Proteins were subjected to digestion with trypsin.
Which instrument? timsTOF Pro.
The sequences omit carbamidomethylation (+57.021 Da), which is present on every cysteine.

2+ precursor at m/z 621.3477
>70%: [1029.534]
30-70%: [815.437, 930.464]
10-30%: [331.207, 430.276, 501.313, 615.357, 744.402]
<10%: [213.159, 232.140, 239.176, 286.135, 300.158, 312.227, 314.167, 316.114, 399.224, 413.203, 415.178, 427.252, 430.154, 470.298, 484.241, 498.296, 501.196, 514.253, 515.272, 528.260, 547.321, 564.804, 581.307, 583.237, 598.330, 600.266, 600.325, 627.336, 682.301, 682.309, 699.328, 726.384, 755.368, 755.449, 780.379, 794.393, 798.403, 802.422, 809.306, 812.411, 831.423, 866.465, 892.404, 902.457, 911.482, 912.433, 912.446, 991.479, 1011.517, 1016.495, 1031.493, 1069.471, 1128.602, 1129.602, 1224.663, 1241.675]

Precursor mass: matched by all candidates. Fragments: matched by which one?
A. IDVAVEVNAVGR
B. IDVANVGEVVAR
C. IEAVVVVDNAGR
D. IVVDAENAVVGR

Final answer: D, IVVDAENAVVGR. How many b and y ions match? 10 for A, 4 for B, 4 for C and 19 for D.

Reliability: secure, 99%
Assignments: 232.140 = y2; 331.207 = y3; 430.276 = y4; 501.313 = y5; 615.357 = y6; 744.402 = y7; 815.437 = y8; 930.464 = y9; 1029.534 = y10; 515.272 = y10++; 1128.602 = y11; 564.804 = y11++; 213.159 = b2; 312.227 = b3; 427.252 = b4; 498.296 = b5; 627.336 = b6; 812.411 = b8; 911.482 = b9; 598.330 = y6-NH3; 726.384 = y7-H2O; 798.403 = y8-NH3; 399.224 = y8-H2O++; 912.446 = y9-H2O; 1011.517 = y10-H2O; 794.393 = b8-H2O; 470.298 = a5; 316.114 = int(DAE); 430.154 = int(DAEN); 1129.602 = y11 isotope